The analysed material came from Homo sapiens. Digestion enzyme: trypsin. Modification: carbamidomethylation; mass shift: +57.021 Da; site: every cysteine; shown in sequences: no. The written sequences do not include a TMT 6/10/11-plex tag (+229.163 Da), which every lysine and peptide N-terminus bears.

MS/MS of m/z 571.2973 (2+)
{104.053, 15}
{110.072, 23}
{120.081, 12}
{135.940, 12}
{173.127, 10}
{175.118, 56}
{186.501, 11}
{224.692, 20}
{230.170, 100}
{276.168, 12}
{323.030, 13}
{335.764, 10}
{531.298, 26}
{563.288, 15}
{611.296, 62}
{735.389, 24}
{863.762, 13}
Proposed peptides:
  VSDFGMTR, 0.95
Modifications: only the fixed ones; Formula: C46[13C]4H81N12[15N]O15S; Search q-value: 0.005; Neutral mass: 1140.580 Da; Residues the ladder does not order: V1-D3, F4-G5
Fragment assignments:
{104.053, 15} imm M
{110.072, 23} unassigned
{120.081, 12} imm F
{135.940, 12} unassigned
{173.127, 10} unassigned
{175.118, 56} y1
{186.501, 11} unassigned
{224.692, 20} unassigned
{230.170, 100} intact tag
{276.168, 12} y2
{323.030, 13} unassigned
{335.764, 10} unassigned
{531.298, 26} b3
{563.288, 15} unassigned
{611.296, 62} y5
{735.389, 24} b5
{863.762, 13} unassigned